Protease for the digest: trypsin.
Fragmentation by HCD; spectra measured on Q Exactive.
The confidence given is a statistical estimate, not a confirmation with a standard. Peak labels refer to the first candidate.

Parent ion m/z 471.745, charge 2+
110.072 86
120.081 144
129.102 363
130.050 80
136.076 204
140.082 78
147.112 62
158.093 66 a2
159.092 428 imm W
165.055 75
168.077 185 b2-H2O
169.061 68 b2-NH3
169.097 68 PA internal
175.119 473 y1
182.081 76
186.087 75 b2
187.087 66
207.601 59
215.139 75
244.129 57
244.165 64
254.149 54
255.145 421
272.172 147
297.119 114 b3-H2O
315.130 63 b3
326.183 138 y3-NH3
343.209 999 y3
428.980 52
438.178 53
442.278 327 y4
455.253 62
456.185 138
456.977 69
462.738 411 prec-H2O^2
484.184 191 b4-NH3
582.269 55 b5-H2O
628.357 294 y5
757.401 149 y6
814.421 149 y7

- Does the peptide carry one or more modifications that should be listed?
  Nope.

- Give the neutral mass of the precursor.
  Applying (m/z − 1.00728) × 2 yields 941.475 Da.

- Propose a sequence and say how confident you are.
  QGEWVPAR (99%)

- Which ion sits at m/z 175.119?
  You are looking at y1 at m/z 175.119, which corresponds to the last residue (R), charge 1+.

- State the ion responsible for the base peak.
  m/z 343.209 is identified as y3, representing the last 3 residues (PAR), charge 1+.